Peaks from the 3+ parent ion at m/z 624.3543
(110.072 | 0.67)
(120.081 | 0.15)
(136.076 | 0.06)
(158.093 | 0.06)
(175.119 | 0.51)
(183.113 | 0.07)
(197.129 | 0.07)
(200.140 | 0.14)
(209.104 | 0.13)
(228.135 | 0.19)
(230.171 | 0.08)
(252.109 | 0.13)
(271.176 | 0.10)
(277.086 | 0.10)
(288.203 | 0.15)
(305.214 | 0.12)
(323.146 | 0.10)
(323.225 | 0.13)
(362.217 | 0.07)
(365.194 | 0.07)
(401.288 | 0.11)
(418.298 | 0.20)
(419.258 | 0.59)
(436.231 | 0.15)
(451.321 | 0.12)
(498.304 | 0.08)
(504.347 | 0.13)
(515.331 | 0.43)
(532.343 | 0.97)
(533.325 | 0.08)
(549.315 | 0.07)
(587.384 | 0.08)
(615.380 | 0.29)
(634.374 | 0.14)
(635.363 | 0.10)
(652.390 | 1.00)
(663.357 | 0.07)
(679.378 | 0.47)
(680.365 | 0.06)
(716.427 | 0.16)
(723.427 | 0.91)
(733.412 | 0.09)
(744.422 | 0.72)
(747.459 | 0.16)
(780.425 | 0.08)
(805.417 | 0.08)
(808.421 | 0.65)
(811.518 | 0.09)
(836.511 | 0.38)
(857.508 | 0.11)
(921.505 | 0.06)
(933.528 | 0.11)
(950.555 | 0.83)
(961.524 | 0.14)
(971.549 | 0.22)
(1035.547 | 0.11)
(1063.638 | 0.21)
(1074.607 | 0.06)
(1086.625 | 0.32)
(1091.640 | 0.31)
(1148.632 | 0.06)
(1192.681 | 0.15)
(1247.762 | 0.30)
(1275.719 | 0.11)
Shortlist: {"[TMTpro]-NLM[Oxidation]Q[Deamidated]LNLAHNILR": "99%"}
Modifications: a TMTpro tag on the N-terminus, oxidation on M3 and deamidation on Q4 | Bonds covered: 12 of 12 | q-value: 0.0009 | Neutral mass: 1870.041 Da
Peak assignments:
(110.072 | 0.67) = imm. H
(120.081 | 0.15) = ?
(136.076 | 0.06) = ?
(158.093 | 0.06) = y1-NH3
(175.119 | 0.51) = y1
(183.113 | 0.07) = ?
(197.129 | 0.07) = ?
(200.140 | 0.14) = int. LN-CO
(209.104 | 0.13) = int. AH
(228.135 | 0.19) = int. LN
(230.171 | 0.08) = ?
(252.109 | 0.13) = int. HN
(271.176 | 0.10) = y2-NH3
(277.086 | 0.10) = int. M[Oxidation]Q[Deamidated]
(288.203 | 0.15) = y2
(305.214 | 0.12) = intact tag
(323.146 | 0.10) = int. AHN
(323.225 | 0.13) = ?
(362.217 | 0.07) = y6 2+
(365.194 | 0.07) = int. HNI
(401.288 | 0.11) = y3
(418.298 | 0.20) = ?
(419.258 | 0.59) = b1
(436.231 | 0.15) = int. NLAH
(451.321 | 0.12) = ?
(498.304 | 0.08) = y4-NH3
(504.347 | 0.13) = a2
(515.331 | 0.43) = y4
(532.343 | 0.97) = b2
(533.325 | 0.08) = ?
(549.315 | 0.07) = ?
(587.384 | 0.08) = ?
(615.380 | 0.29) = b3-CH4SO
(634.374 | 0.14) = ?
(635.363 | 0.10) = y5-NH3
(652.390 | 1.00) = y5
(663.357 | 0.07) = ?
(679.378 | 0.47) = b3
(680.365 | 0.06) = ?
(716.427 | 0.16) = ?
(723.427 | 0.91) = y6
(733.412 | 0.09) = ?
(744.422 | 0.72) = b4-CH4SO
(747.459 | 0.16) = ?
(780.425 | 0.08) = a4
(805.417 | 0.08) = ?
(808.421 | 0.65) = b4
(811.518 | 0.09) = ?
(836.511 | 0.38) = y7
(857.508 | 0.11) = b5-CH4SO
(921.505 | 0.06) = b5
(933.528 | 0.11) = y8-NH3
(950.555 | 0.83) = y8
(961.524 | 0.14) = ?
(971.549 | 0.22) = b6-CH4SO
(1035.547 | 0.11) = b6
(1063.638 | 0.21) = y9
(1074.607 | 0.06) = ?
(1086.625 | 0.32) = ?
(1091.640 | 0.31) = ?
(1148.632 | 0.06) = b7
(1192.681 | 0.15) = y10
(1247.762 | 0.30) = ?
(1275.719 | 0.11) = y11-CH4SO

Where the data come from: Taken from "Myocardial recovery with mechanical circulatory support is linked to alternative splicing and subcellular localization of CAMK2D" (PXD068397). The sample under study is from Homo sapiens. Protease: trypsin. Analysis was carried out on Q Exactive HF-X. Note that fragments of known charge are reported as if singly charged.